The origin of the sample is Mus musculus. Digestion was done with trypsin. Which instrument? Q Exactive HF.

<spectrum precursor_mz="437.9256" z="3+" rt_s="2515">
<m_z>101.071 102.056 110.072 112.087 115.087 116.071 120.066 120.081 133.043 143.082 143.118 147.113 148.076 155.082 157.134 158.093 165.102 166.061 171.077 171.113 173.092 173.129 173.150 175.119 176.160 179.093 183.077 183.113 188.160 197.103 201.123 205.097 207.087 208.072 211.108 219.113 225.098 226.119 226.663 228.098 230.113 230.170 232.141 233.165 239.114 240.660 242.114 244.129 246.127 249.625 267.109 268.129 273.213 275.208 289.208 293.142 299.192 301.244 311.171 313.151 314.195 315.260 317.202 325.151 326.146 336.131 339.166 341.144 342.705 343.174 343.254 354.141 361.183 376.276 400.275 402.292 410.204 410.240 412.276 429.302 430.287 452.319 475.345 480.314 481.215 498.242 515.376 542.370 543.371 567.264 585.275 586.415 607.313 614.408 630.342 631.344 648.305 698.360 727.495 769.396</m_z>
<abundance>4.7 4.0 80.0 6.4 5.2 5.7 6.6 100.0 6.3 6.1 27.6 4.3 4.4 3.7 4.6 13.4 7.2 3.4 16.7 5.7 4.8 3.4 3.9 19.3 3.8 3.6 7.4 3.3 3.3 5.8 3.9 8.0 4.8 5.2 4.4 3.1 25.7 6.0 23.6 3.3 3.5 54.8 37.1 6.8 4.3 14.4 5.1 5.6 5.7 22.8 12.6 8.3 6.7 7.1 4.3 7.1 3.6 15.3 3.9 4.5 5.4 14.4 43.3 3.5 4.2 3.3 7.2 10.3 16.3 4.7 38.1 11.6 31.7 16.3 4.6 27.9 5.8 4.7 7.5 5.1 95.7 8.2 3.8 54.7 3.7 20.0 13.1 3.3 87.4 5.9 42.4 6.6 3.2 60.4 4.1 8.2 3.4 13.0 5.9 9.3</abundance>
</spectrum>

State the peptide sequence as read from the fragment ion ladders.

Precursor: m/z 437.9256; charge: 3+; neutral mass: 1310.755 Da.

y ions in order from the C-terminus, measured from water plus a proton (19.018):
y1 175.119: +156.101 = R
y2 232.141: +57.022 = G
y3 361.183: +129.042 = E
y4 498.242: +137.059 = H
y5 585.275: +87.033 = S
y6 698.360: +113.085 = L/I
y7 769.396: +71.036 = A
Beyond the last y ion, up to the whole peptide (MH+): 542.37 = a gap that this step does not resolve

In the b series, reading runs from the N-terminus and begins at a proton (1.007):
b1 317.202: +316.195 = S with the terminal +229.16
b2 430.287: +113.085 = L/I
b3 543.371: +113.084 = L/I
b4 614.408: +71.037 = A
b5 727.495: +113.087 = L/I

The spectrum is assigned to [TMT6plex]-SILALSHEGR, calculated mass 1310.751 Da. The steps do not tell L from I, so the letters chosen there are not shown by the ladders.

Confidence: very strong
Fragment annotation: immonium E = 102.06 | immonium H = 110.07 | immonium R-NH3 = 112.09 | y1-NH3+ = 158.09 | int. LS-CO = 173.13 | y1+ = 175.12 | int. LS-H2O = 183.11 | int. SH-CO = 197.10 | int. LS = 201.12 | int. SH-H2O = 207.09 | int. SH = 225.10 | tag ion = 230.17 | y2+ = 232.14 | int. HE-CO = 239.11 | y4++ = 249.63 | int. HE = 267.11 | a1+ = 289.21 | y5++ = 293.14 | b1+ = 317.20 | int. SHE-H2O = 336.13 | y3-H2O+ = 343.17 | int. SHE = 354.14 | y3+ = 361.18 | a2+ = 402.29 | b2-H2O+ = 412.28 | b2+ = 430.29 | y4-NH3+ = 481.22 | y4+ = 498.24 | a3+ = 515.38 | b3+ = 543.37 | y5-H2O+ = 567.26 | y5+ = 585.28 | a4+ = 586.42 | b4+ = 614.41 | y6+ = 698.36 | b5+ = 727.50 | y7+ = 769.40